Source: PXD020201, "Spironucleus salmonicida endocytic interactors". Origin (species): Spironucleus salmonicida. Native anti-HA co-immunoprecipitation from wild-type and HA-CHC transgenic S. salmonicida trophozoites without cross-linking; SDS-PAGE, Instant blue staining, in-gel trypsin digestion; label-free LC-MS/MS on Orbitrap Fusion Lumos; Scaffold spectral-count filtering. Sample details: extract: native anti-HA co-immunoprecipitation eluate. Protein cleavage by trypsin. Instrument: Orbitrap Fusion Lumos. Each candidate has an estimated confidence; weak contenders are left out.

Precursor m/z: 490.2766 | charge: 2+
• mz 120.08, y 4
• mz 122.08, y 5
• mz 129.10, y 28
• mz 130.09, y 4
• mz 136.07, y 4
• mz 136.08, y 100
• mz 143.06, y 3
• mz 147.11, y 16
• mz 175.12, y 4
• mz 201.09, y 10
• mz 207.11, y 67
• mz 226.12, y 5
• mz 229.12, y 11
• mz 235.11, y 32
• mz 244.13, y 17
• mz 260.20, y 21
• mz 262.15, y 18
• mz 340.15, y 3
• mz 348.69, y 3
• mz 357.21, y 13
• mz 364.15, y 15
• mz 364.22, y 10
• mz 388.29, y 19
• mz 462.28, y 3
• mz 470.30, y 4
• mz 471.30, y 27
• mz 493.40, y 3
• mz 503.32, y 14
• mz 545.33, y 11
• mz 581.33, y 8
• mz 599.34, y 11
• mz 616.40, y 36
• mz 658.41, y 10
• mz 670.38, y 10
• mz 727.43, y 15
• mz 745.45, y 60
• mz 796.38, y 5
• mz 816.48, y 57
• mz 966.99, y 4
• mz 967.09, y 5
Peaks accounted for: 147.11: y1 +K | 260.20: y2 +L | 388.29: y3 +K | 503.32: y4 +D | 616.40: y5 +I | 745.45: y6 +E | 816.48: y7 +A | 235.11: b2 +YA | 364.15: b3 +E | 129.10: y1-H2O | 130.09: y1-NH3 | 727.43: y6-H2O | 364.22: y6-H2O++ | 207.11: a2 | 201.09: internal AE | 229.12: internal ID | 244.13: internal DK | 357.21: internal IDK | 470.30: internal IDKL | 136.08: immonium Y
Best hit: YAEIDKLK (confidence 99%)
Calculated monoisotopic mass: 978.5386 Da
Bonds covered: 7 of 7
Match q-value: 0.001
Protein match: Uncharacterized protein (SS50377_12046, V6LTE7)
Location: 209-216
Observed mass: 978.539 Da
Order taken from the database: none